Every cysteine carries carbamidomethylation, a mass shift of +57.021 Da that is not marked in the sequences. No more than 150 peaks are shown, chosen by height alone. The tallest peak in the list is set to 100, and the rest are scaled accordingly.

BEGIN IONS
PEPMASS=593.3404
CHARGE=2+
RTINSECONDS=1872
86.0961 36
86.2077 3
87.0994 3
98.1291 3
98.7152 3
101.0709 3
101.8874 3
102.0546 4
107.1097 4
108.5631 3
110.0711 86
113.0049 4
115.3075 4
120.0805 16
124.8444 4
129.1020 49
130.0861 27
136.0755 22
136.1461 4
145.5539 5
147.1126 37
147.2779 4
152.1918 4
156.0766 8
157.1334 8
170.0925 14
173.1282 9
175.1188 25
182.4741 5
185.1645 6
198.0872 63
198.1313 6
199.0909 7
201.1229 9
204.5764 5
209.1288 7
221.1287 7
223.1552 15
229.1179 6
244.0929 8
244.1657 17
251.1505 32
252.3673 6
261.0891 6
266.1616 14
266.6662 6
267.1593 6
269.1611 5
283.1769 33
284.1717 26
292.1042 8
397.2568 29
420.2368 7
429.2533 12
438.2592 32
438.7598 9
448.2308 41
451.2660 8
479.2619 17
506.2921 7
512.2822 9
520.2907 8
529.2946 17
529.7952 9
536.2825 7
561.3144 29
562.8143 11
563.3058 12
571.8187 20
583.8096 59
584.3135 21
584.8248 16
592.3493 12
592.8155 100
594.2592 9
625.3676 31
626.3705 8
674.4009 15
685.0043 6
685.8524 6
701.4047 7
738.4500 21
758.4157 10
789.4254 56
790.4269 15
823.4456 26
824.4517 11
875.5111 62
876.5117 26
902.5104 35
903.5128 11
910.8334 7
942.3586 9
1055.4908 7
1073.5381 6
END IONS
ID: (+26.02)-NGIHIIDLHK (good)
Precursor mass error: -0.3 ppm
Matched intensity: 60%
Backbone bonds with an ion: 8 of 9
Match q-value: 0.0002
Taxon: Prevotella intermedia
Neutral mass: 1184.666 Da
Residues the ladder does not order: N1-G2
Assigned peaks: Imm-L/I at 86.10, Imm-L/I isotope at 87.10, Imm-H at 110.07, y1-H2O at 129.10, y1-NH3 at 130.09, y1 at 147.11, a2 at 170.09, b2 at 198.09, b2 isotope at 199.09, int. ID-CO at 201.12, int. IH-CO at 223.16, int. ID at 229.12, int. IH at 251.15, y2-H2O at 266.16, a3 at 283.18, y2 at 284.17, y3 at 397.26, a4 at 420.24, y7-H2O++ at 429.25, y7++ at 438.26, y7++ isotope at 438.76, b4 at 448.23, int. HIID at 479.26, y4 at 512.28, b9++ at 520.29, b5 at 561.31, prec-NH3++ at 584.82, y5 at 625.37, y5 isotope at 626.37, b6 at 674.40, y6 at 738.45, b7 at 789.43, b7 isotope at 790.43, y7 at 875.51, y7 isotope at 876.51, b8 at 902.51, b8 isotope at 903.51

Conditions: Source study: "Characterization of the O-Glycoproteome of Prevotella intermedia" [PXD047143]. Organism: Prevotella intermedia ATCC 25611 = DSM 20706. Sample details: strain: ATCC 25611. Enzyme used for proteolysis: trypsin. Acquired on Orbitrap Fusion Lumos.